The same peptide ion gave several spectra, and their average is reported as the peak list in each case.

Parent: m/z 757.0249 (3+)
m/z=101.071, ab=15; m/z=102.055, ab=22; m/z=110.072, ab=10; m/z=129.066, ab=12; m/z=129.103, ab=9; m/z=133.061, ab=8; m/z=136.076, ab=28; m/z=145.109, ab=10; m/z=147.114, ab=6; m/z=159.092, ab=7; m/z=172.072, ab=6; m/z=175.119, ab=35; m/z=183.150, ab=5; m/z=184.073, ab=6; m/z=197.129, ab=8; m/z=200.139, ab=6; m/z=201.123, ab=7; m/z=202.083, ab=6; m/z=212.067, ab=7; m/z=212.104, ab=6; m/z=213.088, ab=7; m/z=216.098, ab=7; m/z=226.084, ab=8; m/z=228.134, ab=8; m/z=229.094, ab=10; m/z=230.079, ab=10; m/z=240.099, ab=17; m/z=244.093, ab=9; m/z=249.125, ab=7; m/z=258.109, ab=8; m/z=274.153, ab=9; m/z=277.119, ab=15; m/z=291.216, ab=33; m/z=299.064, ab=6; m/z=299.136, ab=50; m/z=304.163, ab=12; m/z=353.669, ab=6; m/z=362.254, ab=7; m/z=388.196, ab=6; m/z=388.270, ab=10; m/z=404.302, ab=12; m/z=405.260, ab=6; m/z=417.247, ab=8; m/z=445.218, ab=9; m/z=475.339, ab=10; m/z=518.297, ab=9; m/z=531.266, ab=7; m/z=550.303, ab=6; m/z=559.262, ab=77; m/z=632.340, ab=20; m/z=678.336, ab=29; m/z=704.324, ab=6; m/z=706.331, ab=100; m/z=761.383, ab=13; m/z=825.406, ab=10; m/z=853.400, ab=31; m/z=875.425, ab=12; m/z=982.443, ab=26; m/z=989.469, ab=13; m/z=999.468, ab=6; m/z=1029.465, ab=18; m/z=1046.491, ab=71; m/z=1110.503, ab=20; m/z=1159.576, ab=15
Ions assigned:
- y1+, 175.119
- y2+, 304.163
- y3+, 417.247
- y4+, 518.297
- y5+, 632.340
- y6+, 761.383
- y7+, 875.425
- y8+, 989.469
- y9+, 1046.491
- y10+, 1159.576
- b1+, 274.153
- b2+, 388.196
- b3+, 445.218
- b4+, 559.262
- b5+, 706.331
- b6+, 853.400
- b7+, 982.443
- b8+, 1110.503
- y9-NH3+, 1029.465
- a4+, 531.266
- a5+, 678.336
- a6+, 825.406
- internal-NG, 172.072
- internal-NT, 216.098
- internal-NE-H2O, 226.084
- internal-NN, 229.094
- internal-EQ-H2O, 240.099
- internal-NE, 244.093
- internal-FE-CO, 249.125
- internal-EQ, 258.109
- internal-FE, 277.119
- immonium Q, 101.071
- immonium E, 102.055
- whole tag, 145.109
First choice: [+144.1021]-ENGNFFEQIGNNENTLER - 0.99
Modified residues: an iTRAQ 4-plex tag on the N-terminus | Molecular formula: C93[13C]3H145N28[15N]O35 | Backbone bonds with an ion: 17 of 17 | Order not fixed by the main ion series: none

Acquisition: The sample derives from Plasmodium falciparum. Precursor fragmentation: HCD.